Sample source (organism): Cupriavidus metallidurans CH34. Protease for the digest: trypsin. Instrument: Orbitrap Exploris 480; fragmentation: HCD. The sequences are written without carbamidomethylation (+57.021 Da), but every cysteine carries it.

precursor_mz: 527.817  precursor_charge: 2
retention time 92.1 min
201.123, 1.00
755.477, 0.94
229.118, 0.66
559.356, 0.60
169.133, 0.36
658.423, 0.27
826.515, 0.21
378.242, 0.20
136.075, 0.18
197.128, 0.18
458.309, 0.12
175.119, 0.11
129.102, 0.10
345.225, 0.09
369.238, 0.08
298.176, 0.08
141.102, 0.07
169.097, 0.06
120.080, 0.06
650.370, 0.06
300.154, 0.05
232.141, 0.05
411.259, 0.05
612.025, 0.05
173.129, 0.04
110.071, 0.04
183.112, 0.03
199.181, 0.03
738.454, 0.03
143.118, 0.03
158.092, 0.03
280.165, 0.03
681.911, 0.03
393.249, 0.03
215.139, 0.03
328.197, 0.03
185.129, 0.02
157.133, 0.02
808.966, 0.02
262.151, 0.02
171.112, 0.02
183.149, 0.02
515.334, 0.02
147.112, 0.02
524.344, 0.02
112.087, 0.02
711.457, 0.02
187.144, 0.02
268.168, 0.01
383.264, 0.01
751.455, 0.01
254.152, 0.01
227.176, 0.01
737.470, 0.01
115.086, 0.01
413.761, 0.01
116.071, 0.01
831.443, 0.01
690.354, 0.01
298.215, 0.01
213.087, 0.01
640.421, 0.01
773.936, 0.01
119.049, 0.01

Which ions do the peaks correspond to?
175.12 → y1+ +R
232.14 → y2+ +G
345.23 → y3+ +I
458.31 → y4+ +L
559.36 → y5+ +T
658.42 → y6+ +V
755.48 → y7+ +P
378.24 → y7++
826.52 → y8+ +A
413.76 → y8++
229.12 → b2+ +DL
300.15 → b3+ +A
158.09 → y1-NH3+
328.20 → y3-NH3+
737.47 → y7-H2O+
738.45 → y7-NH3+
369.24 → y7-H2O++
201.12 → a2+
141.10 → int AP-CO
143.12 → int IG-CO
157.13 → int LA-CO
169.10 → int AP
169.13 → int PV-CO
171.11 → int IG
185.13 → int LA
187.14 → int TL-CO
197.13 → int PV
199.18 → int LI-CO
215.14 → int TL
227.18 → int LI
268.17 → int APV
280.17 → int PVT-H2O
298.18 → int PVT
411.26 → int PVTL
524.34 → int PVTLI
112.09 → imm. R-NH3

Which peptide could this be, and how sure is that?
DLAPVTLIGR, probability 0.99

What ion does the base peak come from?
What appears at m/z 201.123 is a2+, namely the first 2 residues (DL), charge 1+, minus CO.

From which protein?
Extra-cytoplasmic solute receptor protein (bug, Q1LDI3), residues 121 to 130.

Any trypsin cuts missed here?
Missed cleavages: none.

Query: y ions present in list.
y1, y2, y3, y4, y5, y6, y7 and y8.